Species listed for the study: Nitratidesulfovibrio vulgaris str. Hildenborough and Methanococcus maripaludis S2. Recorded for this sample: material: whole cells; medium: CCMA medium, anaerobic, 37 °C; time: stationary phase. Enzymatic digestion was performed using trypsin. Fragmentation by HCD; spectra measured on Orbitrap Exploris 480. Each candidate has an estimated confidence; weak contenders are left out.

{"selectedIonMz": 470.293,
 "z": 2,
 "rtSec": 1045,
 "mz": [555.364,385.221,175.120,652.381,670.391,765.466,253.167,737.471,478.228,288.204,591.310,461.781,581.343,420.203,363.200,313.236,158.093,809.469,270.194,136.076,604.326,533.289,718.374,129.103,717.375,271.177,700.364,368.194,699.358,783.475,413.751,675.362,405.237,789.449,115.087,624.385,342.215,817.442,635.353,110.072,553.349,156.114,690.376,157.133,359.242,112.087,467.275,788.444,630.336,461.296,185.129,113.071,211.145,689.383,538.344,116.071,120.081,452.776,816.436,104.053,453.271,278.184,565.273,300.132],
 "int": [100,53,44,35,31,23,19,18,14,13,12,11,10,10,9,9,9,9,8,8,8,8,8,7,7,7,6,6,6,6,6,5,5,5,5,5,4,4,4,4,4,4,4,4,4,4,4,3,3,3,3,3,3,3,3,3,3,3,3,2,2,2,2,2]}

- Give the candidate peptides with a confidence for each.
  LRDPVALR
Probability: 99%
Runners-up: none

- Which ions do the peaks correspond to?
  175.120: y1+, 288.204: y2+, 359.242: y3+, 555.364: y5+, 278.184: y5++, 670.391: y6+, 413.751: y7++, 270.194: b2+, 385.221: b3+, 581.343: b5+, 652.381: b6+, 765.466: b7+, 158.093: y1-NH3+, 271.177: y2-NH3+, 342.215: y3-NH3+, 809.469: y7-NH3+, 405.237: y7-NH3++, 253.167: b2-NH3+, 368.194: b3-NH3+, 635.353: b6-NH3+, 553.349: a5+, 624.385: a6+, 737.471: a7+, 461.781: prec-NH3++, 157.133: int(AL-CO), 185.129: int(AL), 112.087: Imm-R-NH3